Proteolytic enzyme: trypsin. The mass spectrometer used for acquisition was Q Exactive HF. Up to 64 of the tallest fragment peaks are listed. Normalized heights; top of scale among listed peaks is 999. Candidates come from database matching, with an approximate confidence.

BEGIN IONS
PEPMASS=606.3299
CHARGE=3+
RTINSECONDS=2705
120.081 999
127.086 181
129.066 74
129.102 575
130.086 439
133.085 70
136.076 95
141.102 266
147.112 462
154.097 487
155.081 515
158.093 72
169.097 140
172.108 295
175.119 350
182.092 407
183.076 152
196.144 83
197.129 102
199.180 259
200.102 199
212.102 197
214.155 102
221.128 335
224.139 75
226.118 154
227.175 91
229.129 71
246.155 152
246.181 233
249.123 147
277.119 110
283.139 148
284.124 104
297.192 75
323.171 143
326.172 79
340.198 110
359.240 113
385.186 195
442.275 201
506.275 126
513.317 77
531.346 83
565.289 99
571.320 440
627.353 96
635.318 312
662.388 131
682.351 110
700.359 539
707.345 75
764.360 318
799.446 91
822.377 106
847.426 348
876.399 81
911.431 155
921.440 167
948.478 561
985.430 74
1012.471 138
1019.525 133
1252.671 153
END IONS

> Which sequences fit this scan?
{"APGPNKPGGIEHMATLVK": "near certain"}

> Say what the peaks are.
mz,ion
129.102,y1-H2O
130.086,y1-NH3
141.102,a2
147.112,y1
169.097,b2
226.118,b3
246.181,y2
323.171,b4
531.346,y5
662.388,y6
799.446,y7
1252.671,y12
Another precursor seems to contribute: QATFEEM(ox)IAR [z=2] - y1 175.119, b2 200.102, y2 246.155, y3 359.240, y4 506.275, y5 635.318, y6 764.360, y7 911.431, y8 1012.471